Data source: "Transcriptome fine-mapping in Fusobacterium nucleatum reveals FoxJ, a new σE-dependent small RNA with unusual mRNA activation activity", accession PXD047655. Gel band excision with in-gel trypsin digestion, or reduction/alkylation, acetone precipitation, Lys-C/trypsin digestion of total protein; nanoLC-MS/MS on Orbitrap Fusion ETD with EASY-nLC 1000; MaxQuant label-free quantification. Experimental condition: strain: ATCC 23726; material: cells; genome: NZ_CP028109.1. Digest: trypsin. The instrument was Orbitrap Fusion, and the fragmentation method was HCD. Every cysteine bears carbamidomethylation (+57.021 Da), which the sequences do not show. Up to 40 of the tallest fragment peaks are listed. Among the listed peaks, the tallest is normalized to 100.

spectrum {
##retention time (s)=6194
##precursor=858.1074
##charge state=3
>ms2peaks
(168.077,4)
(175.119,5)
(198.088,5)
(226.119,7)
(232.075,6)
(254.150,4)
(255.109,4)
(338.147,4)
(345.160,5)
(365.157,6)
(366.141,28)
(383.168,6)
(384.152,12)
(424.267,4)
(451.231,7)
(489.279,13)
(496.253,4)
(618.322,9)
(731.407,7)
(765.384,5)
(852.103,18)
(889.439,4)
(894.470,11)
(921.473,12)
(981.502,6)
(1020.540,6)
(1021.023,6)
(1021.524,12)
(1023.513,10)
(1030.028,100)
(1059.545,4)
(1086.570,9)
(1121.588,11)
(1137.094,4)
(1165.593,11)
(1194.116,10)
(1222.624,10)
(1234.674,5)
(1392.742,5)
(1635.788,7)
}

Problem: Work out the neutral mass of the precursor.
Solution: 2571.300 Da, which is the difference m/z − 1.00728 multiplied by 3.

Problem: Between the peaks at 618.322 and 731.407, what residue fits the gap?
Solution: Between the peaks lies a gap of 113.085, matching leucine or isoleucine (L/I), for which the residue mass is 113.084.

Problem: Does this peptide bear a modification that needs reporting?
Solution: None.

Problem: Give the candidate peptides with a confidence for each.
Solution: QGGGTIPGIRPGEETVEYLEGVASR
Probability: 99%

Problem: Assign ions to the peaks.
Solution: 168.077 is b2-H2O | 175.119 is y1 | 383.168 is b5-H2O | 384.152 is b5-NH3 | 424.267 is internal PGIR | 489.279 is y5 | 496.253 is b6-H2O | 618.322 is y6 | 731.407 is y7 | 852.103 is precursor-H2O³⁺ | 894.470 is y8 | 981.502 is y18²⁺ | 1021.023 is y19-H2O²⁺ | 1021.524 is y19-NH3²⁺ | 1023.513 is y9 | 1030.028 is y19²⁺ | 1086.570 is y20²⁺ | 1137.094 is y21²⁺ | 1194.116 is y23²⁺ | 1222.624 is y24²⁺ | 1635.788 is y15

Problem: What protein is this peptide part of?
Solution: Protein translocase subunit SecY (secY, D5RFA9), residues 341 to 365.